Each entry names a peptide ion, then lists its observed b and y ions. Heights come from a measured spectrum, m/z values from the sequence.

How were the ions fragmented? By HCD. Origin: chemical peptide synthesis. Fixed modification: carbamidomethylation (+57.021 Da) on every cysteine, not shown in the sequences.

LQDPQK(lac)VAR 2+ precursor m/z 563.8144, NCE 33
175.119 119 y1
242.150 173 b2
246.156 60 y2
345.224 64 y3
357.177 103 b3
385.730 203 y6 2+
443.243 17 y7 2+
507.272 9 y8 2+
545.341 69 y4
673.399 56 y5
770.452 999 y6
885.479 591 y7
1013.537 37 y8

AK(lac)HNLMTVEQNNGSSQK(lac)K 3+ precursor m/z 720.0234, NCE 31
147.113 999 y1
272.160 452 b2
318.677 67 b5 2+
347.229 736 y2
353.690 84 y6 2+
409.219 106 b3
410.712 56 y7 2+
434.721 335 b7 2+
467.733 54 y8 2+
475.287 28 y3
484.255 285 b8 2+
523.262 382 b4
531.762 335 y9 2+
548.776 173 b9 2+
596.284 54 y10 2+
636.346 693 b5
649.352 292 y5
669.827 77 b11 2+
696.342 45 y12 2+
706.373 672 y6
767.387 430 b6
820.416 110 y7
842.391 60 b15 2+
868.435 618 b7
934.459 579 y8
967.503 84 b8
1062.517 212 y9
1096.546 145 b9
1338.647 96 b11

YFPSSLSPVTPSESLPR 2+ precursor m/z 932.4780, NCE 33
175.119 117 y1
272.172 60 y2
311.139 52 b2
472.288 66 y4
541.796 31 y10 2+
695.340 21 b6
777.412 49 y15 2+
785.415 241 y7
886.463 137 y8
985.531 57 y9
1082.584 999 y10
1169.616 535 y11
1282.700 117 y12
1369.732 104 y13
1456.764 60 y14
1553.817 163 y15

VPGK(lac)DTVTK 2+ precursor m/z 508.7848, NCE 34
147.113 94 y1
197.128 32 b2
248.160 92 y2
254.150 8 b3
335.674 2 b6 2+
347.229 17 y3
382.213 6 y6 2+
385.208 1 b7 2+
410.724 3 y7 2+
448.277 50 y4
454.266 8 b4
459.251 999 y8 2+
563.304 39 y5
569.293 10 b5
670.341 41 b6
763.420 34 y6
769.409 10 b7
820.441 262 y7
917.494 171 y8

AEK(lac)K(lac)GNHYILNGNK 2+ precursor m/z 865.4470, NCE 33
147.113 449 y1
201.087 260 b2
261.156 451 y2
318.177 770 y3
401.203 802 b3
432.220 999 y4
545.304 930 y5
658.388 386 y6
665.349 200 y11 2+
765.407 306 y12 2+
821.452 380 y7
909.442 455 b7
958.510 199 y8
1072.506 748 b8
1129.575 835 y10
1185.590 628 b9
1298.674 287 b10
1329.691 419 y11
1412.717 180 b11

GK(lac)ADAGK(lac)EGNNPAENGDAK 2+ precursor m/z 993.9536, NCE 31
147.113 160 y1
218.150 402 y2
258.145 984 b2
329.182 508 b3
333.177 72 y3
390.198 341 y4
444.209 384 b4
504.241 480 y5
515.246 270 b5
572.267 103 b6
608.265 17 y12 2+
633.284 308 y6
704.321 99 y7
708.323 37 y13 2+
736.834 12 y14 2+
772.384 185 b7
801.374 999 y8
865.385 27 y17 2+
901.426 69 b8
915.417 308 y9
958.448 17 b9
1029.460 87 y10
1072.491 29 b10
1086.481 630 y11
1186.533 73 b11
1215.524 520 y12
1354.623 15 b13
1415.640 81 y13
1472.661 304 y14
1483.666 25 b14
1543.698 122 y15
1597.709 5 b15
1658.725 70 y16
1729.762 71 y17
1769.757 7 b17